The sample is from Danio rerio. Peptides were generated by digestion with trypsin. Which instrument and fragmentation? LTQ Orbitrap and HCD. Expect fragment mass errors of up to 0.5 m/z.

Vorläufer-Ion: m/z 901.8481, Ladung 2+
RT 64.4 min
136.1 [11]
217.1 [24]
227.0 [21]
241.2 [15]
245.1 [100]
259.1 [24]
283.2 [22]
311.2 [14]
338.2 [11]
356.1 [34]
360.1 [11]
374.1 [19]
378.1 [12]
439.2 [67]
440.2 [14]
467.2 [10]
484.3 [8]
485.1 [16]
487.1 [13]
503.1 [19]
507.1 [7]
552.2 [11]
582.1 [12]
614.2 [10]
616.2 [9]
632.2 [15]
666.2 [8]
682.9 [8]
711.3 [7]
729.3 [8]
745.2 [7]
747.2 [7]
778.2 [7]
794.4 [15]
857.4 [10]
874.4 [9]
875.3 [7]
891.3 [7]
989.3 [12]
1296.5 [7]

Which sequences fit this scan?
YFQINQDEEEEDED
Confidence: 99%

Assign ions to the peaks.
mz,ion
378.1,y3 +DED
507.1,y4 +E
311.2,b2 +YF
439.2,b3 +Q
552.2,b4 +I
666.2,b5 +N
794.4,b6 +Q
1296.5,b10
245.1,y2-H2O
360.1,y3-H2O
747.2,y6-H2O
891.3,b7-H2O
283.2,a2
440.2,b3 isotope

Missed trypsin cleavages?
None were missed.

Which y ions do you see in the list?
y3 and y4.

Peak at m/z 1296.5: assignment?
m/z: 1296.5 | Ion: b10 | Description: the first 10 residues (YFQINQDEEE), charge 1+

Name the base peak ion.
The signal at m/z 245.1 is annotated y2-H2O: the last 2 residues (ED), charge 1+ after loss of water.